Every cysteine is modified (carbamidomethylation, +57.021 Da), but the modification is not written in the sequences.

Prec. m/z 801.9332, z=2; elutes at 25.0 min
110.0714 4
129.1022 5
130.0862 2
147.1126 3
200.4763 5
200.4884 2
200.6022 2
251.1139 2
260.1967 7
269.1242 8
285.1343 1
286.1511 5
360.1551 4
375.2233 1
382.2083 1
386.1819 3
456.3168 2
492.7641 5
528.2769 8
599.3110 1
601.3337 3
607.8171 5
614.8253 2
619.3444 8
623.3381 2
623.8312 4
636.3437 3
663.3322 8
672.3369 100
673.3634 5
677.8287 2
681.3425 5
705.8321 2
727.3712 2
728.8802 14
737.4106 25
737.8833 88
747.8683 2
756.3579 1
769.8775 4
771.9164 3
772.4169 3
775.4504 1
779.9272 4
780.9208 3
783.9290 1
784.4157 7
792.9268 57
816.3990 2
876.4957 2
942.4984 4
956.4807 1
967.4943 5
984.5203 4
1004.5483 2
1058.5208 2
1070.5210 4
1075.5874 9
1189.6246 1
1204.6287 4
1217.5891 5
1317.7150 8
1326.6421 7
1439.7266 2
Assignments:
b11^2+	672.3369
precursor-H2O^2+	792.9268
y12^2+	737.4106
b12^2+	728.8802
y9	1075.5874
y11	1317.7150
y5	619.3444
b11-H2O^2+	663.3322
b2-NH3	269.1242
b4	528.2769
b11-NH3	1326.6421
y2	260.1967
y1-H2O	129.1022
b2	286.1511
b8-NH3	967.4943
b8^2+	492.7641
b8	984.5203
int. PFD	360.1551
y10	1204.6287
y1	147.1126
y5-H2O	601.3337
y8	1004.5483
b6	727.3712
y7	876.4957
y1-NH3	130.0862
b12-NH3	1439.7266
b10^2+	614.8253
b3-NH3	382.2083
y3	375.2233
b5	599.3110
y6	775.4504
Match: ERLEAQTRPFDLK
Conf.: 99%
Theoretical neutral mass: 1601.8526 Da
Precursor mass error: -0.4 ppm
Cleavages seen: 11 of 12
Protein: Myosin-7 (MYH7, P12883)
Position in protein: 22-34
Organism: Homo sapiens
Residues whose order the peaks leave open: P9-F10
Probable second peptide in the scan: TFHFNTVEEVHSR/2 at m/z 801.89, with b3 386.1819, y6 756.3579, y8 956.4807, y9 1070.5210, y10 1217.5891

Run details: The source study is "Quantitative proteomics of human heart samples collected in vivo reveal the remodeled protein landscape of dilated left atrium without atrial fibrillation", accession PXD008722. Sample source (organism): Homo sapiens. The sample: material: right atrium biopsy; clinical group: mitral valve regurgitation; fraction: 9. Protein cleavage by trypsin. Which instrument and fragmentation? Q Exactive and HCD.